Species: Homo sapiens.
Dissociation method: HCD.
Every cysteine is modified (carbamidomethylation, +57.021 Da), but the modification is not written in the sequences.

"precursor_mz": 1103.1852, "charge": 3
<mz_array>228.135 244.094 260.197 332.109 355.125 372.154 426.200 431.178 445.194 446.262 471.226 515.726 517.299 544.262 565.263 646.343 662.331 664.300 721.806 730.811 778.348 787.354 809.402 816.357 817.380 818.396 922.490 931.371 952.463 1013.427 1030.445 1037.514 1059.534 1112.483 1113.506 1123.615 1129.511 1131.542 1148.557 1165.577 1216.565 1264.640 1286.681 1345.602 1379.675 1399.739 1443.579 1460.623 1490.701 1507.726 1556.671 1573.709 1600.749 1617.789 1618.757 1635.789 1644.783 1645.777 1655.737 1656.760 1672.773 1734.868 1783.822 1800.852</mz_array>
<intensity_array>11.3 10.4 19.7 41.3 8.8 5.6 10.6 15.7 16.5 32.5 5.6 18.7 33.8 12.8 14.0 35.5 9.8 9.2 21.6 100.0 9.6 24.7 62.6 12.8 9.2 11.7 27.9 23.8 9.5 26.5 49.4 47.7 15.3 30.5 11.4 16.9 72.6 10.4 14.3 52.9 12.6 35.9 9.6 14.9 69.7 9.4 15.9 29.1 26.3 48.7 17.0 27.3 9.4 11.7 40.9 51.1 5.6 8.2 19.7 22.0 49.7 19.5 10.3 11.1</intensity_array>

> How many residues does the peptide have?
29 residues in total.

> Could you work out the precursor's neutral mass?
With 1.00728 as the proton mass, (m/z − 1.00728) × 3 = 3306.534 Da.

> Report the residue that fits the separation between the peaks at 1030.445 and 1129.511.
The gap amounts to 99.066; the matching residue is valine (V) at residue mass 99.068.

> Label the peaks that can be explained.
- 228.14: VQ internal
- 244.09: QD internal
- 260.20: y2
- 332.11: SED internal
- 372.15: QQD internal
- 431.18: VSED internal
- 445.19: SEDL internal
- 446.26: y4
- 515.73: b9²⁺
- 517.30: y5
- 565.26: b10²⁺
- 646.34: y6
- 664.30: b12-H2O²⁺
- 721.81: b13-H2O²⁺
- 730.81: b13²⁺
- 778.35: b14-H2O²⁺
- 787.35: b14²⁺
- 809.40: y7
- 816.36: b7
- 818.40: y14²⁺
- 922.49: y8
- 931.37: b8
- 1013.43: b9-NH3
- 1030.45: b9
- 1037.51: y9
- 1112.48: b10-NH3
- 1129.51: b10
- 1148.56: y10-NH3
- 1165.58: y10
- 1216.57: b11
- 1264.64: y11
- 1345.60: b12
- 1379.68: y12
- 1443.58: b13-NH3
- 1460.62: b13
- 1490.70: y13-NH3
- 1507.73: y13
- 1556.67: b14-NH3
- 1573.71: b14
- 1617.79: y14-H2O
- 1618.76: y14-NH3
- 1635.79: y14
- 1644.78: a15
- 1645.78: a15+i
- 1655.74: b15-NH3
- 1672.77: b15
- 1734.87: y15
- 1783.82: b16-NH3
- 1800.85: b16

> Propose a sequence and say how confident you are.
QGTREEDDVVSEDLVQQDVQDLYEAGELK
Assignment confidence: secure
Runners-up: n/a